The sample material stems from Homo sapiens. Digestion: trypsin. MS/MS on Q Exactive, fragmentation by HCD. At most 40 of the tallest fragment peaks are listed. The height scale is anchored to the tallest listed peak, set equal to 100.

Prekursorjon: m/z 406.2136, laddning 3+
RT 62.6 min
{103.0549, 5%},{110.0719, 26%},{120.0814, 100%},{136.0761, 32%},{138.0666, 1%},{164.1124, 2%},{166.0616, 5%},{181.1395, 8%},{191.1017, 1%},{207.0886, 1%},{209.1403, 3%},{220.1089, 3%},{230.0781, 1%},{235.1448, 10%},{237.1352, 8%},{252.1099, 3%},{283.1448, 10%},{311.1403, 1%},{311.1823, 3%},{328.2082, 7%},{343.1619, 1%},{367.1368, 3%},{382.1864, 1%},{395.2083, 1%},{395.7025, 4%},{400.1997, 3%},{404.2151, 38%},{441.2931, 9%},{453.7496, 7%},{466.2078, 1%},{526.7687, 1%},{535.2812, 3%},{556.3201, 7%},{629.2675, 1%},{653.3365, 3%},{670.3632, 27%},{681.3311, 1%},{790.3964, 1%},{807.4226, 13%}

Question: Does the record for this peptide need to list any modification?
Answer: Yes. To report: a heavy SILAC label on R9.

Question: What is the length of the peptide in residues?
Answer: Residues: 9.

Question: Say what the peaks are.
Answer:
m/z 120.0814: F immonium
m/z 404.2151: y6^2
m/z 136.0761: Y immonium
m/z 670.3632: y5
m/z 110.0719: H immonium
m/z 807.4226: y6
m/z 283.1448: a2
m/z 441.2931: y3
m/z 237.1352: int VH
m/z 181.1395: y1
m/z 453.7496: y7^2
m/z 328.2082: y2
m/z 556.3201: y4
m/z 395.7025: y6-NH3^2
m/z 535.2812: y8^2
m/z 252.1099: int HN
m/z 400.1997: int YVH
m/z 653.3365: y5-NH3
m/z 209.1403: int VH-CO
m/z 311.1823: y2-NH3
m/z 367.1368: int HND
m/z 164.1124: y1-NH3
m/z 230.0781: int ND
m/z 790.3964: y6-NH3
m/z 343.1619: int NDI
m/z 311.1403: b2
m/z 466.2078: int VHND
m/z 526.7687: y8-NH3^2
m/z 395.2083: y6-H2O^2

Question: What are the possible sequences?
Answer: FYVHNDIFR[Label:13C(6)] (confident)

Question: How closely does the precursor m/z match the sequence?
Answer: Theoretical m/z 406.2117; mass error +4.7 ppm.

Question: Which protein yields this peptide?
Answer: Ras GTPase-activating protein-binding protein 1 (G3BP1, Q13283), residues 124 to 132.

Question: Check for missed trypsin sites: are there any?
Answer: None were missed.